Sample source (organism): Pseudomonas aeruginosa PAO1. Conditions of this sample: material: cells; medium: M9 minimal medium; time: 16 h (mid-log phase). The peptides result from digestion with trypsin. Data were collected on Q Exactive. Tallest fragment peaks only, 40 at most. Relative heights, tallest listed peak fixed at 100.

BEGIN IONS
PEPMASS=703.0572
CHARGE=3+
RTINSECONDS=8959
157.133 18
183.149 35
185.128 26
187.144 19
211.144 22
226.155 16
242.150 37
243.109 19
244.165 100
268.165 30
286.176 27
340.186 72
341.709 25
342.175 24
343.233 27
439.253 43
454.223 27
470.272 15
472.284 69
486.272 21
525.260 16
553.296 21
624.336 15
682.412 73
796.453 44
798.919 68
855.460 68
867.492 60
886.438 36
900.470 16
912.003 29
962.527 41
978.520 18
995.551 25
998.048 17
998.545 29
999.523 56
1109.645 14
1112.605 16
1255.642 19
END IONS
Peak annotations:
* 211.144 = b2-NH3
* 226.155 = y2-H2O
* 242.150 = LQ internal
* 243.109 = NQ internal
* 244.165 = y2
* 340.186 = PIE internal
* 341.709 = y6++
* 342.175 = b6-NH3++
* 343.233 = y3
* 439.253 = PIEV internal
* 470.272 = b4
* 682.412 = y6
* 796.453 = y7
* 867.492 = y8
* 886.438 = b8
* 978.520 = y9-NH3
* 995.551 = y9
* 999.523 = b9
* 1112.605 = b10
Sequence: VKNQVMEGLLQANPIEVPK
Estimated confidence: firm, 99%
Modifications: none | Formula: C93H159N25O28S | Mass error: -0.4 ppm | Cleavages seen: 9 of 18 | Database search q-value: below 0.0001 | Measured neutral mass: 2106.150 Da | Order not fixed by the main ion series: V1-Q4, V5-G8, P14-E16, P18-K19